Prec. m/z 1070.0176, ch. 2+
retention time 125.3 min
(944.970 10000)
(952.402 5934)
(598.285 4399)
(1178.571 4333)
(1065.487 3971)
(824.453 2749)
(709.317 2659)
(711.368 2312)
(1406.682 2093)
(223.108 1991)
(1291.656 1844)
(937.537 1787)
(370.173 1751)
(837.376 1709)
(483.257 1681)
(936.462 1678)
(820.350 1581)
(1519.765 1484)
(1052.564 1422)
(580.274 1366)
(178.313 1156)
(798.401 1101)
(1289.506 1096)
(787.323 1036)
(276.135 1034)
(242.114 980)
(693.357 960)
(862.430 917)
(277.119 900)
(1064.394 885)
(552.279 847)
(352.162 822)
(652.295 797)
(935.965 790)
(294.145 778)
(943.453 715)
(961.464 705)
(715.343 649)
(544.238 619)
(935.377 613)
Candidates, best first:
  SYPGSQLDILIDQGKDDQF (0.99)
Theoretical neutral mass: 2138.0168 Da | Mass error: +1.8 ppm | Share of listed intensity explained: 74% | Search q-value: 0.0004 | From protein: S-formylglutathione hydrolase (ESD, P10768) | Protein's organism: Homo sapiens | Measured neutral mass: 2138.021 Da | Peptide ends: one end was not made by the enzyme
Fragment ions:
944.970  y17(2+)
952.402  y8
598.285  PGSQLD internal
1178.571  y10
1065.487  y9
709.317  y6
1406.682  y12
223.108  a2
1291.656  y11
370.173  PGSQ internal
837.376  y7
483.257  PGSQL internal
936.462  y17-NH3(2+)
820.350  y7-NH3
1519.765  y13
276.135  y2-H2O
242.114  PGS internal
277.119  y2-NH3
652.295  y5
935.965  y17-H2O(2+)
294.145  y2
943.453  b9-H2O
961.464  b9
715.343  b7-H2O
935.377  y8-NH3

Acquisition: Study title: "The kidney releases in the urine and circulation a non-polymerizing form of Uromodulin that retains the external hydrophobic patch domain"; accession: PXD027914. The sample comes from Homo sapiens. The sample: method: Orbitrap Fusion Lumos, chymotrypsin digest, EThcD. enzyme=chymotrypsin. Frag. method: HCD.